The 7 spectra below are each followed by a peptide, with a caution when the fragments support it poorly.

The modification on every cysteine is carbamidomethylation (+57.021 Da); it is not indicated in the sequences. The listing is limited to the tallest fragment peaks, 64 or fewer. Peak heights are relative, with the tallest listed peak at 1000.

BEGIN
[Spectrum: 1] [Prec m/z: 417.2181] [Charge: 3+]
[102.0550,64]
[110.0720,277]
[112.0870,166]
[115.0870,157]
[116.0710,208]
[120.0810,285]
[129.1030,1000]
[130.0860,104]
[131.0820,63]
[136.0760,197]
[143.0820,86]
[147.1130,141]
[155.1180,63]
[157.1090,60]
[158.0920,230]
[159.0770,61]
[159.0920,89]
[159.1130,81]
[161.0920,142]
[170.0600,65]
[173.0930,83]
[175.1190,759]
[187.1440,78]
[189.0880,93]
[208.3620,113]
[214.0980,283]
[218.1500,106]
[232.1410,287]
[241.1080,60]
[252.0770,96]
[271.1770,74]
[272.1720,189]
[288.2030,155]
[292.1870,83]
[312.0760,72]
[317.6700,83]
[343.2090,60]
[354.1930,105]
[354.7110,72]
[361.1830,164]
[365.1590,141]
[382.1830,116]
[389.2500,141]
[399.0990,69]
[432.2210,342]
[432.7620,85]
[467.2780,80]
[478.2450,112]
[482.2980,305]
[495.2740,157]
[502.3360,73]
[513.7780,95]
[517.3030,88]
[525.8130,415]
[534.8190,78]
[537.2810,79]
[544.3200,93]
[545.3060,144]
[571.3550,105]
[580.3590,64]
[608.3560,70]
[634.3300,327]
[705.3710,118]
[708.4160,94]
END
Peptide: TSVRHS[+79.9663]LTLR
Match confidence: 99%
Mods: phosphorylation on S6; Elemental formula: C49H89N18O18P; Protein: DUF7820 domain-containing protein (NCU03915, Q1K5Z6); Order not shown by the fragments: T1-S2, V3-S6
Marked peaks:
* 175.1190 = y(1)
* 525.8130 = y(9)-H3PO4++
* 482.2980 = y(8)-H3PO4++
* 110.0720 = immonium H
* 158.0920 = y(1)-NH3
* 112.0870 = immonium R-NH3
* 288.2030 = y(2)
* 161.0920 = a(2)
* 389.2500 = y(3)
* 571.3550 = y(5)-H3PO4
* 708.4160 = y(6)-H3PO4
* 189.0880 = b(2)
* 432.7620 = y(7)-H3PO4++
* 271.1770 = y(2)-NH3
* 502.3360 = y(4)
* 354.7110 = y(6)-H3PO4++
* 157.1090 = y(1)-H2O
* 343.2090 = internal SVR

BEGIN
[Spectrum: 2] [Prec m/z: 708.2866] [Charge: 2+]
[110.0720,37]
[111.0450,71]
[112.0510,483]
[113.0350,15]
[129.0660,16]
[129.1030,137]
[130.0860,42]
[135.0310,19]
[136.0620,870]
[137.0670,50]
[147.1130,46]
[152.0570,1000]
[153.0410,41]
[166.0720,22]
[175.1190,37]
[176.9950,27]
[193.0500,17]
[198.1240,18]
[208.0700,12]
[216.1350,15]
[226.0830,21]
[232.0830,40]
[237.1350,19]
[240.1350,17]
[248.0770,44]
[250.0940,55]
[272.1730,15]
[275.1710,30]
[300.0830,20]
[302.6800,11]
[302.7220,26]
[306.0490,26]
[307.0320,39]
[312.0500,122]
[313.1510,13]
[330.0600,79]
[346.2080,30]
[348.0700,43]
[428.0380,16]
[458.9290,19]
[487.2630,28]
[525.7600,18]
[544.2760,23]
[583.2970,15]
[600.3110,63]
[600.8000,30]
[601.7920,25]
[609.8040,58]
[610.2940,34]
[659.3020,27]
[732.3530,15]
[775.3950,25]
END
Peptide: DDS[+79.9663]DKENSVAGAK
Match confidence: 85%
Other candidates: DDSDKENS[+79.9663]VAGAK 5%
The fragments leave the site open.
Mods: phosphorylation on S3; Elemental formula: C52H87N16O28P; Protein: RCC1-like domain-containing protein (NCU05513, Q7S6S6); Order not shown by the fragments: D1-K5, E6-V9, G11-A12
Marked peaks, taking the likeliest candidate:
* 129.1030 = y(1)-H2O
* 147.1130 = y(1)
* 130.0860 = y(1)-NH3
* 275.1710 = y(3)
* 346.2080 = y(4)
* 659.3020 = parent-H3PO4++
* 601.7920 = y(12)-H3PO4++
* 775.3950 = y(8)
* 544.2760 = y(11)-H3PO4++
* 300.0830 = b(3)-H3PO4

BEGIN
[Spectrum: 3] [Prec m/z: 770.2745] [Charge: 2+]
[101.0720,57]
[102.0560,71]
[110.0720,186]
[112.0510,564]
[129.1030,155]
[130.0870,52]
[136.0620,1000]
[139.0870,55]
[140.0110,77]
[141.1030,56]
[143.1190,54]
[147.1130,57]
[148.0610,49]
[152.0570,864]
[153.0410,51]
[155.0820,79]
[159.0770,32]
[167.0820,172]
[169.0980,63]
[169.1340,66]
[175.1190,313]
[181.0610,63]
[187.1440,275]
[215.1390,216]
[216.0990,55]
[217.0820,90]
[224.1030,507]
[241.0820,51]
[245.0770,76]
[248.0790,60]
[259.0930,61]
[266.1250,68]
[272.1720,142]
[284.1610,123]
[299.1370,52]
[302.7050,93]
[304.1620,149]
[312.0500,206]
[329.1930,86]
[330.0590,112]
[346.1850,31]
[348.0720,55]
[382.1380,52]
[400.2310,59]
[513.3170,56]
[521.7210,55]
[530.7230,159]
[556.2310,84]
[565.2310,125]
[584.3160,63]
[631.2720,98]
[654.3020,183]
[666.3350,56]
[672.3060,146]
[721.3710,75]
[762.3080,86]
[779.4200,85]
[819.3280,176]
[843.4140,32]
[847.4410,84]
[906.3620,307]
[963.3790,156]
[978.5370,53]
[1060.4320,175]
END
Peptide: TLS[+79.9663]PGSGMS[+79.9663]EEER
Match confidence: 98%
Mods: phosphorylation on S3 and phosphorylation on S9; Elemental formula: C54H92N16O30P2S; Protein: Uncharacterized protein (NCU00541, V5IQL3); Order not shown by the fragments: T1-L2, P4-E11
Marked peaks:
* 175.1190 = y(1)
* 906.3620 = y(8)-H3PO4
* 187.1440 = a(2)
* 215.1390 = b(2)
* 819.3280 = y(7)-H3PO4
* 1060.4320 = y(10)-H3PO4
* 530.7230 = y(10)-H3PO4++
* 963.3790 = y(9)-H3PO4
* 304.1620 = y(2)
* 284.1610 = b(3)-H3PO4
* 631.2720 = y(5)-H3PO4
* 762.3080 = y(6)-H3PO4
* 102.0560 = immonium E
* 299.1370 = internal PGSG
* 382.1380 = b(3)

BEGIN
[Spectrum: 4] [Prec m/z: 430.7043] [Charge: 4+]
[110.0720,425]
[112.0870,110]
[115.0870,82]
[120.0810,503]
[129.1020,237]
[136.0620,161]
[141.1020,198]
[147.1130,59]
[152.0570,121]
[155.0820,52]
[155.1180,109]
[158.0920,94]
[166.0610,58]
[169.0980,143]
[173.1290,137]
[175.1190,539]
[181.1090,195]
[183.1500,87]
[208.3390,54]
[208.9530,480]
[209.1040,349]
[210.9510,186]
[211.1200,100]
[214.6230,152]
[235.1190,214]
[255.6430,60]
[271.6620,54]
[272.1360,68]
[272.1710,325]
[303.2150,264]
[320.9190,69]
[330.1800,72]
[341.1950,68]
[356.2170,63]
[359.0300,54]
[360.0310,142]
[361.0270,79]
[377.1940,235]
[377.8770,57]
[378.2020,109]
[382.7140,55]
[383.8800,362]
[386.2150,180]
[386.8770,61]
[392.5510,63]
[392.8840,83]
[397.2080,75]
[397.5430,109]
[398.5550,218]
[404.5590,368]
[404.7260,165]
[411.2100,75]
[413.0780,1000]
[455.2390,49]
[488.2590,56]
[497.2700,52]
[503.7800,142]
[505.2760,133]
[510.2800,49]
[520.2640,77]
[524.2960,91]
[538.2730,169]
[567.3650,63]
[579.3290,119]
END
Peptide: HAPAPAPHLSSNTS[+79.9663]PR
Match confidence: 50%
Other candidates: HAPAPAPHLS[+79.9663]SNTSPR 25%; HAPAPAPHLSS[+79.9663]NTSPR 15%; another sequence or form 10%
The fragments leave the site open.
Protein: Bromodomain protein-3 (bdp-3, V5IPQ4)
Marked peaks, taking the likeliest candidate:
* 175.1190 = y(1)
* 110.0720 = immonium H
* 209.1040 = b(2)
* 272.1710 = y(2)
* 377.1940 = b(4)
* 181.1090 = a(2)
* 112.0870 = immonium R-NH3
* 158.0920 = y(1)-NH3
* 341.1950 = y(3)-H3PO4

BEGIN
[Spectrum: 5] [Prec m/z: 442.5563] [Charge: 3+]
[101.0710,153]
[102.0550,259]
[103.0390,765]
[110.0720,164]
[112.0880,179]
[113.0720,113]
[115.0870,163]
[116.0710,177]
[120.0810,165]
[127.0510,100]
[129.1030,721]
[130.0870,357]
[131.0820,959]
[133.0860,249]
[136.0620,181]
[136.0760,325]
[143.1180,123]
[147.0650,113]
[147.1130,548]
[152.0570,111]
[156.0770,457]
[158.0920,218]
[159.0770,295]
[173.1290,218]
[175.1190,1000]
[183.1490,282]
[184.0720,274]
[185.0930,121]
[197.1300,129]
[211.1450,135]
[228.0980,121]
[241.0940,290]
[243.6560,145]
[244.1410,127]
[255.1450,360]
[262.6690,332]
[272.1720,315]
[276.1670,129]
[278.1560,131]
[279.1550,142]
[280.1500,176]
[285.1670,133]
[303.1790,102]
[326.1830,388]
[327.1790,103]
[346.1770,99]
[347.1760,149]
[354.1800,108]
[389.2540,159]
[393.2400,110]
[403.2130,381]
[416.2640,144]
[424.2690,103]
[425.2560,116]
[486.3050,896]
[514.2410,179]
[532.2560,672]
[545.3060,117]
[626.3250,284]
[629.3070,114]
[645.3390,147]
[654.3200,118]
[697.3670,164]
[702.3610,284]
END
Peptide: RSTSS[+79.9663]QLPITR
Match confidence: 60%
Other candidates: RSTS[+79.9663]SQLPITR 20%; RST[+79.9663]SSQLPITR 15%
The fragments leave the site open.
Protein: RNA binding protein (NCU00556, Q7SF93)
Marked peaks, taking the likeliest candidate:
* 175.1190 = y(1)
* 486.3050 = y(4)
* 158.0920 = y(1)-NH3
* 112.0880 = immonium R-NH3
* 389.2540 = y(3)
* 101.0710 = immonium Q
* 243.6560 = y(4)++
* 276.1670 = y(2)
* 244.1410 = b(2)
* 629.3070 = b(6)-H3PO4
* 327.1790 = b(3)-H2O

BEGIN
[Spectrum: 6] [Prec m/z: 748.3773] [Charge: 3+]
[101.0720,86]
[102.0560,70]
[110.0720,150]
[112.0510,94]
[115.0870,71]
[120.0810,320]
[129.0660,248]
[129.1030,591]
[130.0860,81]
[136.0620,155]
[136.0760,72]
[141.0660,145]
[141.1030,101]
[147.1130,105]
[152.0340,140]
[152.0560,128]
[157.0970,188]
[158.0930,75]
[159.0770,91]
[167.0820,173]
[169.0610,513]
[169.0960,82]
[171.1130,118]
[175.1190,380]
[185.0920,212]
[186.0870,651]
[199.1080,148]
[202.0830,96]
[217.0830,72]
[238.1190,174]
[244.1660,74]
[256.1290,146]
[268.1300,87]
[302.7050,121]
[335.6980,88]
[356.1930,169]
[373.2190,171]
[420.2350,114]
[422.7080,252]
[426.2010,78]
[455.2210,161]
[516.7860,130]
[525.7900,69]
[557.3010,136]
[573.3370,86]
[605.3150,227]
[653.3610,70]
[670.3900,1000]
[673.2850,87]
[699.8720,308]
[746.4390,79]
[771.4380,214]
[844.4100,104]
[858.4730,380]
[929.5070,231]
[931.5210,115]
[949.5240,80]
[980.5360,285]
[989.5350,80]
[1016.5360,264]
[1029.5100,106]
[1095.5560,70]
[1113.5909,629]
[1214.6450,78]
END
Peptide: GQPPRS[+79.9663]PTKTPSASTPSLPTR
Match confidence: 80%
Other candidates: GQPPRSPTKT[+79.9663]PSASTPSLPTR 15%
The fragments leave the site open.
Protein: Microtubule associated protein (NCU06277, Q7SB64)
Marked peaks, taking the likeliest candidate:
* 670.3900 = y(6)
* 186.0870 = b(2)
* 1113.5909 = y(11)
* 169.0610 = b(2)-NH3
* 858.4730 = y(8)
* 175.1190 = y(1)
* 980.5360 = y(19)-H3PO4++
* 1016.5360 = y(10)
* 929.5070 = y(9)
* 605.3150 = b(6)-H3PO4
* 771.4380 = y(7)
* 185.0920 = internal PS
* 157.0970 = internal PS-CO
* 238.1190 = internal PSA-H2O
* 167.0820 = internal PS-H2O
* 373.2190 = y(3)
* 356.1930 = y(3)-NH3
* 199.1080 = internal PT
* 256.1290 = internal PSA
* 141.0660 = internal SA-H2O
* 557.3010 = y(11)++
* 516.7860 = b(10)-H3PO4++
* 171.1130 = internal PT-CO
* 931.5210 = b(9)-H3PO4
* 159.0770 = internal SA
* 335.6980 = y(6)++
* 573.3370 = y(5)
* 101.0720 = immonium Q
* 1214.6450 = y(12)
* 158.0930 = a(2)
* 653.3610 = y(6)-NH3

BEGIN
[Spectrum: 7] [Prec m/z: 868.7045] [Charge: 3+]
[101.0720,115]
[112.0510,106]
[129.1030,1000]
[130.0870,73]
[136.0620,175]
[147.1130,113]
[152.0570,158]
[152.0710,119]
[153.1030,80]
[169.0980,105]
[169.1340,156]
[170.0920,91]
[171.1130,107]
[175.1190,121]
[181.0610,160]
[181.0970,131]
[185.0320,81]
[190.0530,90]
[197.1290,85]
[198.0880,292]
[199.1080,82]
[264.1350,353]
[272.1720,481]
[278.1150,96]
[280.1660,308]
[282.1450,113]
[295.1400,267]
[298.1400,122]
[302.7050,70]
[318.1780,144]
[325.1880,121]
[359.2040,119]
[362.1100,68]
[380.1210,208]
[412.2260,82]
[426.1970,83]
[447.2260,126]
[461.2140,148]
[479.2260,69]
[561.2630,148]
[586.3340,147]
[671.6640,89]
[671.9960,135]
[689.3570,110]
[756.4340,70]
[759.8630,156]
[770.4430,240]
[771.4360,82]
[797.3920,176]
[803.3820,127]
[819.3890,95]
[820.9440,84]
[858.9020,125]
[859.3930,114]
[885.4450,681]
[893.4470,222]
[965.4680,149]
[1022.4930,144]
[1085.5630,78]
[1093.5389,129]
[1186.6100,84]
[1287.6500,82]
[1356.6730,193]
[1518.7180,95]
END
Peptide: S[+79.9663]QPTT[+79.9663]PVQSPAEQAEGFKNEGNK
Match confidence: 80%
Other candidates: S[+79.9663]QPT[+79.9663]TPVQSPAEQAEGFKNEGNK 20%
The fragments leave the site open.
Protein: DNAJ domain-containing protein (NCU00170, Q7RXN8)
Marked peaks, taking the likeliest candidate:
* 129.1030 = y(1)-H2O
* 198.0880 = b(2)-H3PO4
* 295.1400 = b(3)-H3PO4
* 893.4470 = y(8)
* 380.1210 = internal PTT[+79.9663]
* 759.8630 = y(14)++
* 965.4680 = y(18)++
* 561.2630 = y(5)
* 318.1780 = y(3)
* 1022.4930 = y(9)
* 1093.5389 = y(10)
* 803.3820 = y(15)++
* 447.2260 = y(4)
* 858.9020 = y(16)-NH3++
* 298.1400 = internal PAE
* 325.1880 = internal PVQ
* 101.0720 = immonium Q
* 147.1130 = y(1)
* 689.3570 = y(6)
* 1518.7180 = y(14)
* 426.1970 = internal PAEQ
* 130.0870 = y(1)-NH3
* 362.1100 = internal PTT[+79.9663]-H2O

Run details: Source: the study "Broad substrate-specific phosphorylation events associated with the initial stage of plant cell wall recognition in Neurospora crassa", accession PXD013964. Sample origin: Neurospora crassa. The enzyme used for digestion was trypsin. Mass spectrometer used: Q Exactive.